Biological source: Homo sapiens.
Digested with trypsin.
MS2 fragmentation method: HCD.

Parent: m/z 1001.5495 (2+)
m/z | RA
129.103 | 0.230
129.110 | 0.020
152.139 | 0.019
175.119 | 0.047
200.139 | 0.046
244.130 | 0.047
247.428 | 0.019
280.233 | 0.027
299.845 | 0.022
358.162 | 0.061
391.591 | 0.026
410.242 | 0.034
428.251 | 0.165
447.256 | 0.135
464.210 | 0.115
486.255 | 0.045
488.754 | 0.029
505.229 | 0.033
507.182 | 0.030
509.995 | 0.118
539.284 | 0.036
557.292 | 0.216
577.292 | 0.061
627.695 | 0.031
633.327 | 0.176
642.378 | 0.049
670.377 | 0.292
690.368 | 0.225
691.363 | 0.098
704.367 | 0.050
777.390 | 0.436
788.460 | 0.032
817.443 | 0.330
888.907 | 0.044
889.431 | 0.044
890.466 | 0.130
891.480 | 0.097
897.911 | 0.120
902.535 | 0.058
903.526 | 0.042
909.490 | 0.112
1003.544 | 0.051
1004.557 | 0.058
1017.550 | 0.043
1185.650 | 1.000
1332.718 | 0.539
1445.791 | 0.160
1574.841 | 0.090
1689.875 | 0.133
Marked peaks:
175.119: y1 +R
464.210: y4 +SSD
577.292: y5 +L
690.368: y6 +L
902.535: y8 +LV
1017.550: y9 +D
1185.650: y11 +PA
1332.718: y12 +F
1445.791: y13 +I
1574.841: y14 +E
1689.875: y15 +D
909.490: y16^2 +K
428.251: b4
557.292: b5 +E
670.377: b6 +I
817.443: b7 +F
410.242: b4-18
539.284: b5-18
642.378: a6
200.139: internal-AK
244.130: internal-KD
358.162: internal-DEI
486.255: internal-KDEI
505.229: internal-DEIF
Peptide call: IAKDEIFPADLVLLSSDR, 0.99
Mods: none | Chemical formula: C90H148N22O29 | Mass error: +3.1 ppm | Explained intensity: 65% | Backbone bonds with an ion: 12 of 17 | Protein's organism: Homo sapiens | Neutral mass: 2001.084 Da | Order not fixed by the main ion series: I1-A2, P8-A9, L11-V12, S15-D17